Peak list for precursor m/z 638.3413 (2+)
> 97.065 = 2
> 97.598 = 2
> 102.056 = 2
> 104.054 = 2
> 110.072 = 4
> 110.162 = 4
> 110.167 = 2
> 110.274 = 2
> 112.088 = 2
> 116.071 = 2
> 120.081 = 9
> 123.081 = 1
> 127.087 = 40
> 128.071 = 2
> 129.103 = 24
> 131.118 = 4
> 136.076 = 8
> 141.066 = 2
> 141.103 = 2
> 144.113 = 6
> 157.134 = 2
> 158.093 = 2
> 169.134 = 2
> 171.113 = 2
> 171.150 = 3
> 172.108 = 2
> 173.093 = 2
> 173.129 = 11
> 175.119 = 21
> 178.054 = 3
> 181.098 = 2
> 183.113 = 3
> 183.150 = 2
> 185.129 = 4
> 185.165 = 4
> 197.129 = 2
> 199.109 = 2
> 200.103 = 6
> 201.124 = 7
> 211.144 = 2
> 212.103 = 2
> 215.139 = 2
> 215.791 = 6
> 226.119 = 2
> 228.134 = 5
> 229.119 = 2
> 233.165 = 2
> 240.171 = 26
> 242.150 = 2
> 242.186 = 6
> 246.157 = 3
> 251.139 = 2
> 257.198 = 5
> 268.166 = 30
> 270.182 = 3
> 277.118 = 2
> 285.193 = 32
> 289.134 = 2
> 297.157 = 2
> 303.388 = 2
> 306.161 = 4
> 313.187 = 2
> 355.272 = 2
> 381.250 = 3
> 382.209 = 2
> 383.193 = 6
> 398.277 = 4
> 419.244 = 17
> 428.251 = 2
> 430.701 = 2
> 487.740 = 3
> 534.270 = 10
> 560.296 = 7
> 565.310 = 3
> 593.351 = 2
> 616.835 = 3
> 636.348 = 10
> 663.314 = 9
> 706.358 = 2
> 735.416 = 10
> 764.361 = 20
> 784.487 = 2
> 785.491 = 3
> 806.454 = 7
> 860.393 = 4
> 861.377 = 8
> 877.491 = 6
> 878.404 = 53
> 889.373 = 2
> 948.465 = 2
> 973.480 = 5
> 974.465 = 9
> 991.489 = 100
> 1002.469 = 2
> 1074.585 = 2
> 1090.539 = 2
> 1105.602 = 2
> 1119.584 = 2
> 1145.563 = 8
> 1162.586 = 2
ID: IK(carb)LNTEDIMR
Probability correct: 75%
Other contenders: (carb)-IKLNTEDIMR (confidence 10%)
The site of the modification is ambiguous.
From protein: Probable transcription termination protein NusA (nusA, A0A2L1CBV4); Residues: 3-12; Neutral mass: 1274.668 Da
Ion assignments (top candidate): immonium E at 102.056, immonium M at 104.054, immonium R-NH3 at 112.088, y1-NH3 at 158.093, y1 at 175.119, internal DI-CO at 201.124, internal LN at 228.134, internal DI at 229.119, a2 at 257.198, b2-NH3 at 268.166, b2 at 285.193, y2-NH3 at 289.134, y2 at 306.161, b3-NH3 at 381.250, b3 at 398.277, y3 at 419.244, y7-H2O^2 at 430.701, y4 at 534.270, y5 at 663.314, y6 at 764.361, y7-H2O at 860.393, y7-NH3 at 861.377, y7 at 878.404, y8-H2O at 973.480, y8-NH3 at 974.465, y8 at 991.489, y9-NH3 at 1145.563, y9 at 1162.586

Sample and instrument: Sample origin: Methanococcus maripaludis. Sample conditions: strain: JJ (DSM 2067); genome: CP026606; material: cells; medium: McSe medium. The peptides result from digestion with trypsin. Recorded with HCD fragmentation (instrument: Q Exactive).